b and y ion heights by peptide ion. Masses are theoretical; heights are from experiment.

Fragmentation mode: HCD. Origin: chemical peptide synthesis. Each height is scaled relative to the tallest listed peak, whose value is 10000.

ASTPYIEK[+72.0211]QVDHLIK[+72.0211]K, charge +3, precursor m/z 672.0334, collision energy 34
147.11 [5444] "y1"
159.08 [1392] "b2"
347.23 [10000] "y2"
355.73 [1359] "y5++"
357.18 [5684] "b4"
460.31 [3428] "y3"
573.40 [1936] "y4"
626.87 [1891] "y9++"
633.32 [1161] "b6"
691.39 [3853] "y10++"
710.46 [3320] "y5"
747.93 [6367] "y11++"
825.48 [2673] "y6"
829.46 [5176] "y12++"
877.99 [3723] "y13++"
924.55 [2734] "y7"
1052.61 [1699] "y8"
1252.73 [2427] "y9"
1381.77 [2367] "y10"

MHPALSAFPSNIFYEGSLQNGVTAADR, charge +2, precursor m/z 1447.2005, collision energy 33
175.12 [5249] "y1"
269.11 [10000] "b2"
550.28 [4729] "b5"
1188.60 [6484] "y12"

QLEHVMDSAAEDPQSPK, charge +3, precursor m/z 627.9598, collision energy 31
147.11 [2145] "y1"
242.15 [441] "b2"
244.17 [2598] "y2"
278.66 [1582] "y5++"
304.16 [402] "b5++"
331.20 [2400] "y3"
336.17 [511] "y6++"
369.68 [254] "b6++"
371.19 [190] "b3"
427.20 [1226] "b7++"
459.26 [653] "y4"
470.71 [1014] "b8++"
506.23 [703] "b9++"
508.25 [513] "b4"
515.25 [343] "y10++"
556.31 [10000] "y5"
606.27 [176] "b11++"
607.32 [881] "b5"
663.79 [51] "b12++"
671.34 [2761] "y6"
712.31 [208] "b13++"
800.38 [3489] "y7"
853.39 [1613] "b7"
871.42 [3538] "y8"
940.42 [1167] "b8"
942.45 [1379] "y9"
1011.46 [961] "b9"
1029.48 [513] "y10"
1082.49 [291] "b10"
1144.51 [125] "y11"
1275.55 [210] "y12"
1326.56 [70] "b12"

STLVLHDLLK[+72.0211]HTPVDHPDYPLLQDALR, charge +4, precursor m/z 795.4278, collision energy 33
175.12 [1952] "y1"
189.09 [1547] "b2"
288.20 [172] "y2"
302.17 [2698] "b3"
326.19 [191] "b6++"
359.24 [2274] "y3"
401.24 [1809] "b4"
463.28 [2086] "y8++"
474.27 [1063] "y4"
514.32 [332] "b5"
544.81 [853] "y9++"
602.32 [3135] "y10++"
602.33 [3135] "y5"
650.85 [1885] "y11++"
651.38 [810] "b6"
665.38 [898] "b11++"
697.70 [1218] "b18+++"
715.41 [3606] "y6"
715.90 [1505] "b12++"
719.38 [1296] "y12++"
729.71 [388] "y18+++"
766.41 [1602] "b7"
767.41 [576] "y19+++"
776.89 [312] "y13++"
784.41 [473] "b20+++"
805.10 [326] "y20+++"
813.96 [324] "b14++"
828.49 [2423] "y7"
843.44 [592] "y21+++"
871.48 [1461] "b15++"
874.95 [4780] "y15++"
879.49 [1085] "b8"
889.13 [1642] "y22+++"
925.55 [10000] "y8"
926.82 [1632] "y23+++"
940.01 [1277] "b16++"
959.85 [706] "y24+++"
992.58 [2185] "b9"
994.01 [1520] "y17++"
997.54 [1202] "y25+++"
1046.05 [878] "b18++"
1088.61 [4060] "y9"
1094.06 [1215] "y18++"
1127.58 [571] "b19++"
1150.61 [440] "y19++"
1192.69 [2141] "b10"
1203.64 [1761] "y10"
1207.15 [468] "y20++"
1264.66 [853] "y21++"
1300.69 [5342] "y11"
1329.75 [348] "b11"
1430.80 [447] "b12"
1437.75 [760] "y12"
1741.95 [218] "b15"
1748.90 [392] "y15"

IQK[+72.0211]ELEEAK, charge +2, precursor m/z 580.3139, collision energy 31
147.11 [3757] "y1"
218.15 [1832] "y2"
242.15 [2834] "b2"
347.19 [806] "y3"
407.22 [360] "b6++"
442.27 [1100] "b3"
459.74 [536] "y7++"
476.24 [1157] "y4"
523.77 [3813] "y8++"
571.31 [1019] "b4"
589.32 [1112] "y5"
684.39 [292] "b5"
718.36 [3135] "y6"
918.48 [10000] "y7"
1013.51 [145] "b8"
1046.54 [863] "y8"

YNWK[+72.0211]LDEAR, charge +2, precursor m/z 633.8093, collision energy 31
175.12 [3643] "y1"
246.16 [3892] "y2"
278.11 [7046] "b2"
375.20 [3252] "y3"
389.20 [182] "b5++"
402.22 [460] "y6++"
464.19 [1865] "b3"
490.23 [4194] "y4"
495.26 [1650] "y7++"
552.28 [394] "y8++"
603.31 [10000] "y5"
664.31 [398] "b4"
777.39 [20] "b5"
803.43 [7837] "y6"
892.42 [19] "b6"
989.51 [7671] "y7"
1021.46 [101] "b7"
1103.55 [1290] "y8"

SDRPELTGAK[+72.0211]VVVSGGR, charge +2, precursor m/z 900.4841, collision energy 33
175.12 [1351] "y1"
203.07 [339] "b2"
232.14 [122] "y2"
289.16 [395] "y3"
359.17 [4949] "b3"
376.19 [810] "y4"
475.26 [554] "y5"
564.29 [929] "b10++"
574.33 [527] "y6"
585.26 [1177] "b5"
613.82 [682] "b11++"
663.36 [283] "b12++"
673.40 [538] "y7"
698.35 [265] "b6"
721.40 [440] "y14++"
799.45 [10000] "y15++"
873.52 [450] "y8"
927.45 [668] "b9"
1001.57 [1906] "y10"
1102.62 [1978] "y11"
1127.57 [909] "b10"
1215.71 [1909] "y12"
1226.64 [1040] "b11"
1325.71 [1011] "b12"
1344.75 [478] "y13"
1424.77 [1033] "b13"
1441.80 [5957] "y14"
1625.85 [468] "b16"